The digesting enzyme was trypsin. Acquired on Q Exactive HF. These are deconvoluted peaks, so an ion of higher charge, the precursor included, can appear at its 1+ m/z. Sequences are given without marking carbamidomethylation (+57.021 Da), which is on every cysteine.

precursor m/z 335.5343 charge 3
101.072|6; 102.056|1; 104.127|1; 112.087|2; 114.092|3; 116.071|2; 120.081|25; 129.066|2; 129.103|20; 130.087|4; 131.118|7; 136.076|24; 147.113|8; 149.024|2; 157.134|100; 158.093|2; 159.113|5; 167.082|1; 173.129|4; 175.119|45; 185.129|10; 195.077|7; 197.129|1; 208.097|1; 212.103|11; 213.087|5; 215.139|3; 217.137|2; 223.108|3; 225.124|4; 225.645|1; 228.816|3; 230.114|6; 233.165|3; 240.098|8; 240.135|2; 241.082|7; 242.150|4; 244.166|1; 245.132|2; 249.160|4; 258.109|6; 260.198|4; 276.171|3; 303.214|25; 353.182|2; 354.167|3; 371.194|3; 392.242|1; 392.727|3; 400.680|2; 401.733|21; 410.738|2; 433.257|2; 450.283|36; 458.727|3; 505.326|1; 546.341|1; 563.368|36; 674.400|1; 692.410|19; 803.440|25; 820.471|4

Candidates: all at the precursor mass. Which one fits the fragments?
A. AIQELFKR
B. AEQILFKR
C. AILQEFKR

Choice A (AIQELFKR).

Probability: 99%
What each peak is: y1 at 175.119 | y2 at 303.214 | y3 at 450.283 | y3^2 at 225.645 | y4 at 563.368 | y5 at 692.410 | y6 at 820.471 | y6^2 at 410.738 | b2 at 185.129 | y1-17 at 158.093 | y3-17 at 433.257 | y4-17 at 546.341 | y5-18 at 674.400 | y6-17 at 803.440 | y6-18^2 at 401.733 | a2 at 157.134 | internal QE-28 at 230.114 | internal QE-18 at 240.098 | internal IQ at 242.150 | internal QE at 258.109 | internal FK at 276.171 | internal IQE-18 at 353.182 | internal IQE at 371.194 | imm(Q) at 101.072 | imm(E) at 102.056 | imm(R-17) at 112.087 | imm(F) at 120.081